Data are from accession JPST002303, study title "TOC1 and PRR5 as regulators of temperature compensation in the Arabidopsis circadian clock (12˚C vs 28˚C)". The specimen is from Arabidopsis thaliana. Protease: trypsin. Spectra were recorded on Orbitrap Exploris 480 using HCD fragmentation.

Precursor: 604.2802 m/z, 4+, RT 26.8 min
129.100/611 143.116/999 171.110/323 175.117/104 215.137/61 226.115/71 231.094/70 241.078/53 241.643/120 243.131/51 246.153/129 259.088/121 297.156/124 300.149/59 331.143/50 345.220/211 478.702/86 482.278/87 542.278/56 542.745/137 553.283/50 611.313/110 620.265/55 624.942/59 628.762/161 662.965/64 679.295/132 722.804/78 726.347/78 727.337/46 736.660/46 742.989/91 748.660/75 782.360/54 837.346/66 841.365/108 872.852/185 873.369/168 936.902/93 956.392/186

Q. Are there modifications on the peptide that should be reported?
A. No modifications to list.

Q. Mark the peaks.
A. 175.117 is y1, 246.153 is y2, 345.220 is y3, 482.278 is y4, 241.643 is y4 2+, 611.313 is y5, 726.347 is y6, 841.365 is y7, 956.392 is y8, 478.702 is y8 2+, 542.745 is y9 2+, 628.762 is y11 2+, 679.295 is y12 2+, 722.804 is y13 2+, 837.346 is y15 2+, 872.852 is y16 2+, 936.902 is y17 2+, 624.942 is y17 3+, 748.660 is y20 3+, 171.110 is b2, 300.149 is b3, 542.278 is b5, 297.156 is y5-H2O 2+, 620.265 is y11-NH3 2+, 143.116 is a2, 215.137 is int(LE-CO), 231.094 is int(EE-CO), 241.078 is int(EE-H2O), 243.131 is int(LE), 259.088 is int(EE)

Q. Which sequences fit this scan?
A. GLEELKANDSTGDKDDDEHVAR
Estimated confidence: confident, 99%

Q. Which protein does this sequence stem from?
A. TSA1-like protein (NAI2, Q9LSB4), residues 395 to 416; it is shared, with other genes numbering 2.